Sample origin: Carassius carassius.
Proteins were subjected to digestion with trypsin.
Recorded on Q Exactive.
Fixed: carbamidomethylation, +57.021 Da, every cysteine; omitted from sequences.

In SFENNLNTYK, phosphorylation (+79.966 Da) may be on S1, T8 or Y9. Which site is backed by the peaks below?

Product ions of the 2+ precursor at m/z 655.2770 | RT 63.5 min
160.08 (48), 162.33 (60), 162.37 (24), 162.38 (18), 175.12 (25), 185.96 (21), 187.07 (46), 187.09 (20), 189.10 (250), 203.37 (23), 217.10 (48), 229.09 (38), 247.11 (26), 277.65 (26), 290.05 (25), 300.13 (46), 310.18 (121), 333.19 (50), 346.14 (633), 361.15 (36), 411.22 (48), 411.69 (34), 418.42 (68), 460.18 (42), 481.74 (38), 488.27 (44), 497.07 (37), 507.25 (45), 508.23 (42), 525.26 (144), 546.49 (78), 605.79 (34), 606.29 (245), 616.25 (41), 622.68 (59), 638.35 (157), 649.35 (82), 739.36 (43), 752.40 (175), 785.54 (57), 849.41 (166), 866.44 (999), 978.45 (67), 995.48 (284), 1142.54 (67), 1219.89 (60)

The answer is S1, corresponding to S[Phospho]FENNLNTYK. For y6 at 752.40, y7 at 866.44 and y8 at 995.48, S1 gives a match and placement on T8 gives none. Fits S1, not Y9: y6 at 752.40, y7 at 866.44 and y8 at 995.48.

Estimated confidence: 0.99
Peak annotations: 217.10 (b2-H3PO4) | 229.09 (NN internal) | 310.18 (y2) | 346.14 (b3-H3PO4) | 411.22 (y3) | 460.18 (b4-H3PO4) | 507.25 (y4-H2O) | 508.23 (y4-NH3) | 525.26 (y4) | 606.29 (prec-H3PO4²⁺) | 638.35 (y5) | 752.40 (y6) | 849.41 (y7-NH3) | 866.44 (y7) | 978.45 (y8-NH3) | 995.48 (y8) | 1142.54 (y9)